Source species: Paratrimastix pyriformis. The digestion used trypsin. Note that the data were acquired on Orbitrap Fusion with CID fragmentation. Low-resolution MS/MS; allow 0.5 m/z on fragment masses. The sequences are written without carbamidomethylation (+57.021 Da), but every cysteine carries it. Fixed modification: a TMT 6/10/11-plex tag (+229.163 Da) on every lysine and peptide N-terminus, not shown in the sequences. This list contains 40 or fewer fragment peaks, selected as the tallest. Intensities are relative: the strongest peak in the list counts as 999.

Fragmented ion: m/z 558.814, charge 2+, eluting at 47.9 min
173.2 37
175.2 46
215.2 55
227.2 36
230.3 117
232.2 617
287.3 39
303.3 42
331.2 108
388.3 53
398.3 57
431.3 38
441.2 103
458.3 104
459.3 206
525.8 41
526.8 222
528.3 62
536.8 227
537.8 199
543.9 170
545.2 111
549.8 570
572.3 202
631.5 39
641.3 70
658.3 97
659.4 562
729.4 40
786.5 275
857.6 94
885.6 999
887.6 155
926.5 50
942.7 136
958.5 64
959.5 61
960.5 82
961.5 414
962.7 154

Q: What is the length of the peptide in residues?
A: It has 9 residues.

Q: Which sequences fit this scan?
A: TGALSPEGR
Probability: 99%
Close rivals: none

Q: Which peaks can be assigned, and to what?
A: y1 175.2 | y2-NH3 215.2 | y2 232.2 | a1 303.3 | b1 331.2 | b2 388.3 | a3 431.3 | b3-H2O or y4-NH3 441.2 | y4 458.3 | b3 459.3 | y5-NH3 528.3 | y5 545.2 | precursor-H2O++ 549.8 | b4 572.3 | a5 631.5 | y6 658.3 | b5 659.4 | y7 729.4 | y8 786.5 | a7 857.6 | b7 885.6 | b8 942.7

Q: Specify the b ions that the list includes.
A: b1, b2, b3, b4, b5, b7 and b8.

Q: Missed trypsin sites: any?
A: No missed sites.